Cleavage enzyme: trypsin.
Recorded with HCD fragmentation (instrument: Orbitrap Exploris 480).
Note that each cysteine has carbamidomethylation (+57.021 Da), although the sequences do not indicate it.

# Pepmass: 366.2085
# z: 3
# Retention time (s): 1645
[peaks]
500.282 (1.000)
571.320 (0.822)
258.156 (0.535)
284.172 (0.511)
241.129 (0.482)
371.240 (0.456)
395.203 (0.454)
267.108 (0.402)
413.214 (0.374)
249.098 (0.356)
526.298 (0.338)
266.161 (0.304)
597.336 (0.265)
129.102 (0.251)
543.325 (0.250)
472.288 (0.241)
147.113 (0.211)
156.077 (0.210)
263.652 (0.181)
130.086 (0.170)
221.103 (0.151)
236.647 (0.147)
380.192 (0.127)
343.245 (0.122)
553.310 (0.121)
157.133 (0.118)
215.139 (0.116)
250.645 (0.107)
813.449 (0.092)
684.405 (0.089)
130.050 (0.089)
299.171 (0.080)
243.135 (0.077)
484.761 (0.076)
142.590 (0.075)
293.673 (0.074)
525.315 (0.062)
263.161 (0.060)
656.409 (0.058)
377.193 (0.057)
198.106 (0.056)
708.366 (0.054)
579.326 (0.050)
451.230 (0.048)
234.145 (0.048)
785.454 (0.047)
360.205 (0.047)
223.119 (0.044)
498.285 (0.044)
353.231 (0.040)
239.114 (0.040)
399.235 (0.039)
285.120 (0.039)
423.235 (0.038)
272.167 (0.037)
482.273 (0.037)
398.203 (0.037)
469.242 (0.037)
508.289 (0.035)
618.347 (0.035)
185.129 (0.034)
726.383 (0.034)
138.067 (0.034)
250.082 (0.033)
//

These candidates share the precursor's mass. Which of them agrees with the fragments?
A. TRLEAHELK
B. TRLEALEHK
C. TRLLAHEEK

The peptide is TRLEALEHK (B). Matched ions (b and y): 13 for A, 17 for B and 5 for C.

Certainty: 99%
Peak annotations: {"y1-H2O": 129.102, "y1-NH3": 130.086, "y2 2+": 142.590, "y1": 147.113, "int. AL-CO": 157.133, "int. AL": 185.129, "y3-H2O 2+": 198.106, "int. LE-CO": 215.139, "int. EH-CO": 239.114, "b2-NH3": 241.129, "int. LE": 243.135, "int. EH-H2O": 249.098, "b4 2+": 250.645, "b2": 258.156, "y4 2+": 263.652, "y2-H2O": 266.161, "int. EH": 267.108, "y2": 284.172, "y5 2+": 299.171, "a3": 343.245, "b3-H2O": 353.231, "p-H2O 3+": 360.205, "b3": 371.240, "int. LEH": 380.192, "y3-H2O": 395.203, "int. RLE": 399.235, "y3": 413.214, "int. ALEH": 451.230, "a4": 472.288, "b4-H2O": 482.273, "y8 2+": 498.285, "b4": 500.282, "y4-H2O": 508.289, "y4": 526.298, "a5": 543.325, "b5-H2O": 553.310, "b5": 571.320, "y5-H2O": 579.326, "y5": 597.336, "a6": 656.409, "b6": 684.405, "y6-H2O": 708.366, "y6": 726.383, "a7": 785.454, "b7": 813.449}